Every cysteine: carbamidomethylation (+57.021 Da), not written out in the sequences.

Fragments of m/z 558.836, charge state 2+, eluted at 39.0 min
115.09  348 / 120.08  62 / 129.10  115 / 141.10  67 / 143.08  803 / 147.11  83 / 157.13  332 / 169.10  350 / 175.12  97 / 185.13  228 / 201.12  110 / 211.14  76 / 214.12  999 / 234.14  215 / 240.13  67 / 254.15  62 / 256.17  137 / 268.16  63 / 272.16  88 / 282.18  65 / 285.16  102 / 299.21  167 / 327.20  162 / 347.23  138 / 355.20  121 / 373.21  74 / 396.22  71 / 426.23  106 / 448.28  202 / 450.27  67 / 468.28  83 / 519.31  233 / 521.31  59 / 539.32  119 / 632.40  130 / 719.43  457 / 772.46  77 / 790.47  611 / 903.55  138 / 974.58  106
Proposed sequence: AAALASIATLSK (prob. 99%)
Modifications: none | Molecular formula: C49H89N13O16 | Calculated monoisotopic mass: 1115.6550 Da | Share of listed intensity explained: 79% | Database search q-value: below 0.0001 | Precursor neutral mass: 1115.657 Da | Residues the ladder does not order: none
Annotation:
115.09  348 = a2 / 120.08  62 = none / 129.10  115 = y1-H2O / 141.10  67 = none / 143.08  803 = b2 / 147.11  83 = y1 / 157.13  332 = int. AL-CO / 169.10  350 = none / 175.12  97 = none / 185.13  228 = int. AL / 201.12  110 = int. SI / 211.14  76 = none / 214.12  999 = b3 / 234.14  215 = y2 / 240.13  67 = none / 254.15  62 = int. LAS-H2O / 256.17  137 = int. AAL / 268.16  63 = none / 272.16  88 = int. LAS / 282.18  65 = none / 285.16  102 = none / 299.21  167 = a4 / 327.20  162 = b4 / 347.23  138 = y3 / 355.20  121 = none / 373.21  74 = int. SIAT / 396.22  71 = none / 426.23  106 = none / 448.28  202 = y4 / 450.27  67 = none / 468.28  83 = none / 519.31  233 = y5 / 521.31  59 = none / 539.32  119 = none / 632.40  130 = y6 / 719.43  457 = y7 / 772.46  77 = y8-H2O / 790.47  611 = y8 / 903.55  138 = y9 / 974.58  106 = y10

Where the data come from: The peptides result from digestion with trypsin. Spectra were recorded on Q Exactive using HCD fragmentation.